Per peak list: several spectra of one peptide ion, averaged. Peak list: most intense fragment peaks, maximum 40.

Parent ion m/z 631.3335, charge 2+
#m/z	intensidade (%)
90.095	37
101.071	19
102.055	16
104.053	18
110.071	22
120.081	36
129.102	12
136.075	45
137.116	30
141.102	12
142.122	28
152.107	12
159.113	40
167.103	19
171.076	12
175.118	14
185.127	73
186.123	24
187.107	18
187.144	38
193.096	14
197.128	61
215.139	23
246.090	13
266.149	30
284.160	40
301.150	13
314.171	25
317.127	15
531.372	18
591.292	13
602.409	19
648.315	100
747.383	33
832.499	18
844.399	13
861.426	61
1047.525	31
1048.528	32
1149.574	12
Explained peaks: y1 at 185.13 | y5 at 591.29 | y6 at 648.32 | y7 at 747.38 | y8 at 861.43 | y10 at 1047.53 | b2 at 215.14 | y8-17 at 844.40 | b2-18 at 197.13 | b3-18 at 284.16 | a2 at 187.14 | SV-28 internal at 159.11 | SV internal at 187.11 | GGM internal at 246.09 | SVN internal at 301.15 | GGMA internal at 317.13 | immonium M at 104.05 | immonium F at 120.08 | y10+i at 1048.53
Plausible peptides:
1. ITSVNVGGMAFR[+10.0083], probability 99%
PTMs: a heavy SILAC label on R12
Molecular formula: C48[13C]6H90N12[15N]4O16S
Monoisotopic mass: 1260.6524 Da
Protein: PTS system mannose-specific EIIAB component (manX, P69797)
Protein positions: 260-271
Organism: Escherichia coli
Residues whose order the peaks leave open: I1-T2, S3-V4, G8-F11

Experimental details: Source species: Escherichia coli. Note that fragmentation was by HCD.